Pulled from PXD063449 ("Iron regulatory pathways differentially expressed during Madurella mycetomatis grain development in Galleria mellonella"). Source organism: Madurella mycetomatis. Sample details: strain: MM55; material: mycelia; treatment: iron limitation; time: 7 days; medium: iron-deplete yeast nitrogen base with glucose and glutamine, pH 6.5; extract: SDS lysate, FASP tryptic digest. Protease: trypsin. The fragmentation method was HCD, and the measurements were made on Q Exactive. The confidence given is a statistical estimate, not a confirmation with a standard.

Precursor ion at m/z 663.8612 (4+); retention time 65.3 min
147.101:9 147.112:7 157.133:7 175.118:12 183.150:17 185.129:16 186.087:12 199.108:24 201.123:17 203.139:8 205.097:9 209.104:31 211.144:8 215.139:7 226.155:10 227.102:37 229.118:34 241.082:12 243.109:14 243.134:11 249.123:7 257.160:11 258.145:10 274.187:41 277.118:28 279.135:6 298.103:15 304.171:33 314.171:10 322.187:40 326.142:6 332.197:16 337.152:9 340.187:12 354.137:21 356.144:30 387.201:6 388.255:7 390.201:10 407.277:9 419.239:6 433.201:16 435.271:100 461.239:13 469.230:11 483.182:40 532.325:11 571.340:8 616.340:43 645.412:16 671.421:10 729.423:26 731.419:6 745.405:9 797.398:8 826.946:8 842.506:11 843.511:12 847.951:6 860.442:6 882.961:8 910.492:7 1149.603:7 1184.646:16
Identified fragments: 147.112 y1 +K | 388.255 y3 +LQ | 745.405 y6 +LED | 860.442 y7 +D | 1184.646 y10 +PKV | 826.946 y14^2 | 209.104 b2 +HA | 322.187 b3 +L | 435.271 b4 +L | 532.325 b5 +P | 645.412 b6 +I | 257.160 y2-H2O | 258.145 y2-NH3 | 882.961 y15-NH3^2 | 407.277 a4 | 340.187 IPE internal | 356.144 PEE internal | 469.230 IPEE internal
Candidates:
1) HALLPIPEEPLEEPKVDLEDLQK - 0.99
Precursor mass error: +3.7 ppm
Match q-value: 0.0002
Species: Madurella mycetomatis
Order not fixed by the main ion series: H1-A2, P7-E9, P10-E13, P14-V16, L18-D20, L21-Q22